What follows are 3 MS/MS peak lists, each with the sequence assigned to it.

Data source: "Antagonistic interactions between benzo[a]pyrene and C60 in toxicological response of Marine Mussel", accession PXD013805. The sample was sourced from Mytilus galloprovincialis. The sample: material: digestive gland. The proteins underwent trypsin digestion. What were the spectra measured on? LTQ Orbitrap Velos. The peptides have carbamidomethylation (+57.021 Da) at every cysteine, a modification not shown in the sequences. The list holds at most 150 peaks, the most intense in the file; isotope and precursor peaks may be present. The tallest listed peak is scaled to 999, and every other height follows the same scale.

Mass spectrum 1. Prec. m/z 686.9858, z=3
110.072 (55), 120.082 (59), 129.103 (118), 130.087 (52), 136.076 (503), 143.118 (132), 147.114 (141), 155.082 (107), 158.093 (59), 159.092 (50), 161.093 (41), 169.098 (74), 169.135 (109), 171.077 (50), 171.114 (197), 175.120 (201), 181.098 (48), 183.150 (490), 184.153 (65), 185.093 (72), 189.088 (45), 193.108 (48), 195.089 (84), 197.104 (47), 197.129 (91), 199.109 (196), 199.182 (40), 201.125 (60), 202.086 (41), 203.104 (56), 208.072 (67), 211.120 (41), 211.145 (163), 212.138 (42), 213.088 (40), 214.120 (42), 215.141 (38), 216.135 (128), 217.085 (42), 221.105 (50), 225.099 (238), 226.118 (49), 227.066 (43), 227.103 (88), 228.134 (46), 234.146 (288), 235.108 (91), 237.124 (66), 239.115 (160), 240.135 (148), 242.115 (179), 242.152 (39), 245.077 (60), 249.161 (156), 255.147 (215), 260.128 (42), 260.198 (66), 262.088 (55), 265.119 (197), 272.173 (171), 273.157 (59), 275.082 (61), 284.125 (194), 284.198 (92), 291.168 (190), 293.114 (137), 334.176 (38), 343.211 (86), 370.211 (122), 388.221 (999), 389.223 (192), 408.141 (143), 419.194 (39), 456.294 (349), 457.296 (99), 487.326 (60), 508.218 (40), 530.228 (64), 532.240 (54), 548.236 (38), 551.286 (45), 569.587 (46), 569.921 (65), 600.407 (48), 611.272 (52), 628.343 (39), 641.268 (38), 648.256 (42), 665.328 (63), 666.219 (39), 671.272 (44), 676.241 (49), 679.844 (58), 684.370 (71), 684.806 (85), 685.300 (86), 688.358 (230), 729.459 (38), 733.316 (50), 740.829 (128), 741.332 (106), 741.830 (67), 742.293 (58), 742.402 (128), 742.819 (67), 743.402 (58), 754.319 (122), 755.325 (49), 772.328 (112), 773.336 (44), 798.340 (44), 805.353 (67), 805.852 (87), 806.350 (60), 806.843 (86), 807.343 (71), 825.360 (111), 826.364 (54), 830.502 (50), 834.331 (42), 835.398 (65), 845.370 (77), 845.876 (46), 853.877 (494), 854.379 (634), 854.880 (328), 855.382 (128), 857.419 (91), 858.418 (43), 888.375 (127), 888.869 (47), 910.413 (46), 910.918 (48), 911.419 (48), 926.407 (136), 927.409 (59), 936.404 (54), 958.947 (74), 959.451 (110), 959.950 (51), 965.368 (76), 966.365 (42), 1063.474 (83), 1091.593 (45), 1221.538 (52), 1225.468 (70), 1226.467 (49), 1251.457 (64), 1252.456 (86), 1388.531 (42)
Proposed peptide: LGIYEDFGTHTCGGYPGSK [0.99]
Precursor error: +9.8 ppm | Intensity explained: 32% | Protein's organism: Mytilus galloprovincialis
What each peak is:
388.22  y4
136.08  Imm-Y
234.15  y2
171.11  b2
389.22  y4 M+1
291.17  y3
242.12  int PGS
408.14  int YED
147.11  y1
926.41  y9
143.12  a2
216.14  y2-H2O
888.38  y16++
370.21  y4-H2O
129.10  y1-H2O
825.36  y8
284.20  b3
806.84  y15++
684.81  y13++
1063.47  y10
807.34  y15++ M+1
665.33  y7
275.08  int CGG
927.41  y9 M+1
273.16  y3-H2O
120.08  Imm-F
110.07  Imm-H
826.36  y8 M+1
532.24  y10++
936.40  y17-NH3++
130.09  y1-NH3
611.27  y12++
1221.54  y12
733.32  y14-H2O++
888.87  y16++ M+1
551.29  y5
334.18  int GIY

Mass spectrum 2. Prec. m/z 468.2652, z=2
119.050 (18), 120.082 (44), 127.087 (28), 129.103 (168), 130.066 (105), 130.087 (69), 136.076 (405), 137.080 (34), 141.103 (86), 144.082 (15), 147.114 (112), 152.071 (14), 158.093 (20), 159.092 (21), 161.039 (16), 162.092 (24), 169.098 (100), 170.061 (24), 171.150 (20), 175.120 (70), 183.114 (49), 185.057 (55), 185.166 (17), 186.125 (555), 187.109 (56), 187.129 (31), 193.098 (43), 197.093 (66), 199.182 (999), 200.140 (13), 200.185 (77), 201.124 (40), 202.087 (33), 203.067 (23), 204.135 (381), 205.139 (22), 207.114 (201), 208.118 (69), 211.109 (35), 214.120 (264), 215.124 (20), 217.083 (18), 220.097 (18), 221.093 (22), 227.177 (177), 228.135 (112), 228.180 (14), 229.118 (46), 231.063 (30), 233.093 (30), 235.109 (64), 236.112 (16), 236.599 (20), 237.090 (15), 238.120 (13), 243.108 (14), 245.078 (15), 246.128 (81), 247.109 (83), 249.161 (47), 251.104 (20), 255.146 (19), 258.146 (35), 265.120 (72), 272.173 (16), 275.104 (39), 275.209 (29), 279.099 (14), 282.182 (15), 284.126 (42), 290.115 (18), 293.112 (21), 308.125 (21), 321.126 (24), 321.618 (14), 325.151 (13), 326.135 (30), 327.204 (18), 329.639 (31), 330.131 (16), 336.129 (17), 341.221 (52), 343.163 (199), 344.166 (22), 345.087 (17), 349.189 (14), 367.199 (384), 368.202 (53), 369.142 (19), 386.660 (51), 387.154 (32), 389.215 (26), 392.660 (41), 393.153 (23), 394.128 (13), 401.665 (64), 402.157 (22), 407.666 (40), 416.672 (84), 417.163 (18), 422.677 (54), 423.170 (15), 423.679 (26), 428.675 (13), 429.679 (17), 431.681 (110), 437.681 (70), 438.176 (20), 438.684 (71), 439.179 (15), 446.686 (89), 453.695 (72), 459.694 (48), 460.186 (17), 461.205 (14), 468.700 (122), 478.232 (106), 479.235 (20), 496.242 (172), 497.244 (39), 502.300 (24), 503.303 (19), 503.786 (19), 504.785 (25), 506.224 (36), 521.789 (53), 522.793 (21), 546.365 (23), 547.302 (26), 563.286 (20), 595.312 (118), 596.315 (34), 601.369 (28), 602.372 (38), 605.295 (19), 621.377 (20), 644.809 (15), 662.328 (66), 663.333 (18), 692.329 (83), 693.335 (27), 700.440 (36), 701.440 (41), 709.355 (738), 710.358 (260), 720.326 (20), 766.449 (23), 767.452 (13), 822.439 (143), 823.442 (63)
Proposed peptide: LINVEYGK [0.99]
Precursor error: +3.7 ppm | Intensity explained: 63% | Protein's organism: Mytilus galloprovincialis
What each peak is:
199.18  a2
709.36  y6
186.13  y2-H2O
136.08  Imm-Y
367.20  y3
204.14  y2
214.12  int NV
710.36  y6 M+1
343.16  int NVE
227.18  b2
496.24  y4
129.10  y1-H2O
822.44  y7
595.31  y5
228.14  int IN
147.11  y1
478.23  y4-H2O
692.33  y6-NH3
200.19  a2 M+1
265.12  int EY-CO
130.09  y1-NH3
823.44  y7 M+1
187.11  y2-NH3
368.20  y3 M+1
341.22  b3
229.12  int VE
193.10  int YG-CO
201.12  int VE-CO
497.24  y4 M+1
275.10  int EY-H2O
506.22  int NVEY
211.11  int VE-H2O
137.08  Imm-Y M+1
596.32  y5 M+1
187.13  y2-H2O M+1
693.34  y6-NH3 M+1
205.14  y2 M+1
221.09  int YG
344.17  int NVE M+1
293.11  int EY
215.12  int NV M+1
479.24  y4-H2O M+1
327.20  int INV
228.18  b2 M+1
349.19  y3-H2O
200.14  int IN-CO
325.15  int NVE-H2O

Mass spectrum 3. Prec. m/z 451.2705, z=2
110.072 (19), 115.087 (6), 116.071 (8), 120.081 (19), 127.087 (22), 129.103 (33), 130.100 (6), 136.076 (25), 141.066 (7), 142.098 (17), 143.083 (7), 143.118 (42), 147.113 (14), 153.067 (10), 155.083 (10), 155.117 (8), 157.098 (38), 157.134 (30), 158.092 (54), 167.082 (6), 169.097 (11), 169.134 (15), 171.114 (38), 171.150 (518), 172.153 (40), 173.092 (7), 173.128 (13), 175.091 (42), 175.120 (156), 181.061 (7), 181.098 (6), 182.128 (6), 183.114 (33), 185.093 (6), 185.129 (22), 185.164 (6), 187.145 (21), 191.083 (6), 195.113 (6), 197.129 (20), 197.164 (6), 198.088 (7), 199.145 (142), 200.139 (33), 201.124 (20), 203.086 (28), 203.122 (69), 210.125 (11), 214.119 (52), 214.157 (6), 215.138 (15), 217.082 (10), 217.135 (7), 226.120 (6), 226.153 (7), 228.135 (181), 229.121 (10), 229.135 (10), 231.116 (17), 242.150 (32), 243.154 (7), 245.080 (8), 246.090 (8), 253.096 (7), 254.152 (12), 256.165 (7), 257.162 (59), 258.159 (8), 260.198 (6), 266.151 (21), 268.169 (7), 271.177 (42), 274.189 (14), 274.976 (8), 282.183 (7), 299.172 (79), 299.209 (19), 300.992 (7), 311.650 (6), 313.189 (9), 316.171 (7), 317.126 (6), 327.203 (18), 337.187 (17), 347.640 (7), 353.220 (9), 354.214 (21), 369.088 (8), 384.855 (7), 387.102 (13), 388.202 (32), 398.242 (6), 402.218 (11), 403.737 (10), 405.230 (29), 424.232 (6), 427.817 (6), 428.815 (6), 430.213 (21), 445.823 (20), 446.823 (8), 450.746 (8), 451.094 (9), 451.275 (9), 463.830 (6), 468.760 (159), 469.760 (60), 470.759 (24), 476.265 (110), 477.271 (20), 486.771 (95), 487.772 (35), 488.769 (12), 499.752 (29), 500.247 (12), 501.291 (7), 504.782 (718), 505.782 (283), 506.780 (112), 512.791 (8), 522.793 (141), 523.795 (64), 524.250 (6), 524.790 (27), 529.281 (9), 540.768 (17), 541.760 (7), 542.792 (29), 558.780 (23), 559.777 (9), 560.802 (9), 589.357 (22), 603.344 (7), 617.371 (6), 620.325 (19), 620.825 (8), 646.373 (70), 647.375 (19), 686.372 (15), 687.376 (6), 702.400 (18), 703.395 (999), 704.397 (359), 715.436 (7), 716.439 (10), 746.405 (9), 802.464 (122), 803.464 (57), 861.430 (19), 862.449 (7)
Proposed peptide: VVGGLAMVR [0.99]
Precursor error: +5.5 ppm | Intensity explained: 56% | Protein's organism: Mytilus galloprovincialis
What each peak is:
703.40  y7
171.15  a2
704.40  y7 M+1
228.14  int GGL
175.12  y1
199.15  b2
802.46  y8
476.27  y4
299.17  int GGLA
646.37  y6
203.12  int MV-CO
257.16  y2-NH3
803.46  y8 M+1
158.09  y1-NH3
214.12  int VGG
143.12  int GL-CO
175.09  int AM-CO
172.15  a2 M+1
157.10  int VG
171.11  int GL
129.10  int VG-CO
388.20  y3-NH3
242.15  int GLA
157.13  int LA-CO
405.23  y3
203.09  int AM
185.13  int LA
589.36  y5
477.27  y4 M+1
647.38  y6 M+1
327.20  int VGGL
231.12  int MV
686.37  y7-NH3
274.19  y2
313.19  b4
316.17  int LAM
256.17  b3
243.15  int GLA M+1
687.38  y7-NH3 M+1